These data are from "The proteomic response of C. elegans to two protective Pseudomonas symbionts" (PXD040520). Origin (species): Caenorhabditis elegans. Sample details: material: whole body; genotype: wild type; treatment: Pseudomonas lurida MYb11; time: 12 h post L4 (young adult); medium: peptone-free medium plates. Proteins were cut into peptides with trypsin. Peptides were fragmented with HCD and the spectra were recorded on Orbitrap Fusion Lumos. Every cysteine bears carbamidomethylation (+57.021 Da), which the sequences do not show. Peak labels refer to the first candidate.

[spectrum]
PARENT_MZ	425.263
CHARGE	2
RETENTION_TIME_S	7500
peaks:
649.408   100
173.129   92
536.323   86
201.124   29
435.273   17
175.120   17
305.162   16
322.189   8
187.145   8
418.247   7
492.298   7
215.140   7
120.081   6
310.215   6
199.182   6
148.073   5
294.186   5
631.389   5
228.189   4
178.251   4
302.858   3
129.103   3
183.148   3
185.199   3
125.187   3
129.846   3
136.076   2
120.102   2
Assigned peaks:
175.120 y1
322.189 y2
435.273 y3
536.323 y4
649.408 y5
201.124 b2
305.162 y2-NH3
418.247 y3-NH3
173.129 a2
187.145 int. IT-CO
215.140 int. IT
120.081 imm. F
Possible identities:
1) SLITLFR (near certain)
Mods: none
Elemental formula: C40H68N10O10
Calculated mass: 848.5120 Da
Matched intensity: 86%
Cleavages seen: 5 of 6
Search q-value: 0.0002
Taxon: Caenorhabditis elegans
Stretches of unproven order: S1-L2